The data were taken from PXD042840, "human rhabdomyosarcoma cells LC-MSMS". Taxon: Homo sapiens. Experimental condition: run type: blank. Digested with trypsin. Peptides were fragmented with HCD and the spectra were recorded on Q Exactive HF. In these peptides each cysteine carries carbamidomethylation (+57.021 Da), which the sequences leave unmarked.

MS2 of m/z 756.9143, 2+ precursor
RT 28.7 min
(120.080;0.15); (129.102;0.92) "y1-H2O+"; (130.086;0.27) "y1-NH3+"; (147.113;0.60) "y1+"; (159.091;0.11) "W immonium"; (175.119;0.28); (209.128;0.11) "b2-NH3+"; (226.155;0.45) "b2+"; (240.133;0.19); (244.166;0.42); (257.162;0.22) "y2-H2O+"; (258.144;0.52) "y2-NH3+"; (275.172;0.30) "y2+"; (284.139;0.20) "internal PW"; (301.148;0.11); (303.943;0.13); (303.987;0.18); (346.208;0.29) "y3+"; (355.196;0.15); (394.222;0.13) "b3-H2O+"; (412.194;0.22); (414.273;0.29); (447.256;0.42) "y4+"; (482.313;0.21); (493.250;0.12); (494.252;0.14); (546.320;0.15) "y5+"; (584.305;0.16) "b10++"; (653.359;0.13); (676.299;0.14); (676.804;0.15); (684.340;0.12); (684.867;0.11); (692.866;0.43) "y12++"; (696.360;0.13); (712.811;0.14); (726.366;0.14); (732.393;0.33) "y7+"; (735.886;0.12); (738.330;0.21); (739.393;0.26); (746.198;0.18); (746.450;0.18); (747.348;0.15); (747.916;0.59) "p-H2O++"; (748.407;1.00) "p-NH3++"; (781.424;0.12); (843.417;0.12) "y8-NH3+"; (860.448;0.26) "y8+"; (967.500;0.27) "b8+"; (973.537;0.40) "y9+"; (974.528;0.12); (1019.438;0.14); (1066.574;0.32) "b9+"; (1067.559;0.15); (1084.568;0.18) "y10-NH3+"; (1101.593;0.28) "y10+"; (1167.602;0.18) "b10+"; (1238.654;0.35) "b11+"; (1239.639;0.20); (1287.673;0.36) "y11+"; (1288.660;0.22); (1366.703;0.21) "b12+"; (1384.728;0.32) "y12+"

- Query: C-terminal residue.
  The residue is lysine (K).

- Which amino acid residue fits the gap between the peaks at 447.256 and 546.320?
  Gap of 99.064 observed, consistent with residue mass 99.068 for valine (V).

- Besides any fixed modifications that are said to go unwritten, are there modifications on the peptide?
  No reportable modification.

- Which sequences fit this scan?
  KPWQLQGEVTAQK (99%)

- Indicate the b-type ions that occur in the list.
  b2, b8, b9, b10, b11 and b12.

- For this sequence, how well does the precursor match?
  From the calculated m/z, 756.9121, an error of +2.9 ppm follows.

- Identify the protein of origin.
  U3 small nucleolar ribonucleoprotein protein MPP10 (MPHOSPH10, O00566), residues 382 to 394.

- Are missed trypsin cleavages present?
  No, none.